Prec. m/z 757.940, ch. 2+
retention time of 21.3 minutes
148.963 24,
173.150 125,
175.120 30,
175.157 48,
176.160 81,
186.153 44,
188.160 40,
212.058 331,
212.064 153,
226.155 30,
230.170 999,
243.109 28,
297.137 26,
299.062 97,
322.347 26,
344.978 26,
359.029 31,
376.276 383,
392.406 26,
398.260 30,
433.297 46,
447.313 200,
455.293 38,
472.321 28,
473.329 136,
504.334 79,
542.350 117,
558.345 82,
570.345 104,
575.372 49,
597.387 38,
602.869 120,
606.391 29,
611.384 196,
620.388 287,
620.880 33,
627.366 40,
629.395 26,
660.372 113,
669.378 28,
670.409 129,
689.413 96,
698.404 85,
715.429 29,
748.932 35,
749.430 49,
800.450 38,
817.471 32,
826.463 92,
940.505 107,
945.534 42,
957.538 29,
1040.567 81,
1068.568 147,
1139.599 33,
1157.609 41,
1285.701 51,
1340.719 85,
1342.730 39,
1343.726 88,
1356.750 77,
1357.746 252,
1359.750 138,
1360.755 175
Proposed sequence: (+229.16)-KGEGPQNQAK(+229.16) (more likely than not, 75%); else K(+229.16)GEGPQNQAK(+229.16) (less likely, 10%)
Species: Mus musculus
Neutral mass: 1513.865 Da
Assignments for the first candidate:
230.170 cleaved tag
376.276 y1
398.260 b2-NH3
447.313 y2
558.345 y3-NH3
575.372 y3
670.409 a5
689.413 y4
698.404 b5
748.932 parent-H2O^2
749.430 parent-NH3^2
800.450 y5-NH3
817.471 y5
826.463 b6
940.505 b7
1040.567 a8
1068.568 b8
1139.599 b9
1157.609 y9

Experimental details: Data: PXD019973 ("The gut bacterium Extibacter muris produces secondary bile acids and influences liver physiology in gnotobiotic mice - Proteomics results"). The sample was prepared from Mus musculus. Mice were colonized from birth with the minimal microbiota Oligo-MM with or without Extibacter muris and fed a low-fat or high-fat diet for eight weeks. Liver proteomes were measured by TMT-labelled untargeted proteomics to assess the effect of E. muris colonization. Protease for the digest: trypsin. Acquisition instrument: Q Exactive HF.